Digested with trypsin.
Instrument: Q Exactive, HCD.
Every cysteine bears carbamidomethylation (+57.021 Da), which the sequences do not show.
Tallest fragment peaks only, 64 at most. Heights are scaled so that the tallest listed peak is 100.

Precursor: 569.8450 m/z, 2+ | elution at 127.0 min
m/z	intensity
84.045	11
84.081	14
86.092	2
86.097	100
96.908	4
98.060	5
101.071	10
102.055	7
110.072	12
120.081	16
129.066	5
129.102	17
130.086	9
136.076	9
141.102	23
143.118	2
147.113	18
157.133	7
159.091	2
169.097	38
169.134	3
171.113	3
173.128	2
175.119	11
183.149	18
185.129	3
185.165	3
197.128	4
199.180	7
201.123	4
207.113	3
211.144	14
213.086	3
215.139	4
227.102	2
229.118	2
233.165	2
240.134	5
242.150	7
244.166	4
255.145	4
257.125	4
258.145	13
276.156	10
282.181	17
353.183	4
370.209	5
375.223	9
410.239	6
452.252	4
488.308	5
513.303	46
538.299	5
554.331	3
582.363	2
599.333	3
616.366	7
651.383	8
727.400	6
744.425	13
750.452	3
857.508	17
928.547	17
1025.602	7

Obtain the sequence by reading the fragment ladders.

The uncharged mass of the precursor at m/z 569.8450 (2+) is 1137.675 Da.

y ladder, read from the C-terminal end, beginning with water plus a proton (19.018):
y1 147.113: +128.095 = K
y2 276.156: +129.043 = E
y3 375.223: +99.067 = V
y4 488.308: +113.085 = L/I
y5 616.366: +128.058 = Q
y6 744.425: +128.059 = Q
y7 857.508: +113.083 = L/I
y8 928.547: +71.039 = A
y9 1025.602: +97.055 = P
Going from the last y ion to the whole peptide (MH+): 113.08 = L/I

Reading the b ions from the N-terminus, with a proton (1.007) as the start:
b2 211.144: +210.137 = a gap that fits L/I + P (order open)
b3 282.181: +71.037 = A
b ion 651.383: +369.202 = a stretch of undetermined residues

The matched peptide is IPAIQQLVEK, calculated mass 1137.676 Da. The steps do not tell L from I, so the letters chosen there are not shown by the ladders.

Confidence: 0.99
Fragment assignments:
ion	m/z
imm E-H2O	84.045
imm K-NH3	84.081
imm L/I	86.097
imm Q	101.071
imm E	102.055
y1-H2O	129.102
y1-NH3	130.086
internal PA-CO	141.102
y1	147.113
internal AI-CO	157.133
internal PA	169.097
a2	183.149
internal AI	185.129
internal VE-CO	201.123
b2	211.144
internal VE	229.118
internal IQ	242.150
internal QQ	257.125
y2-H2O	258.145
y2	276.156
b3	282.181
internal IQQ	370.209
y3	375.223
internal PAIQ	410.239
y4	488.308
y9^2+	513.303
internal PAIQQ	538.299
y5	616.366
b6	651.383
y6-NH3	727.400
y6	744.425
y7	857.508
y8	928.547
y9	1025.602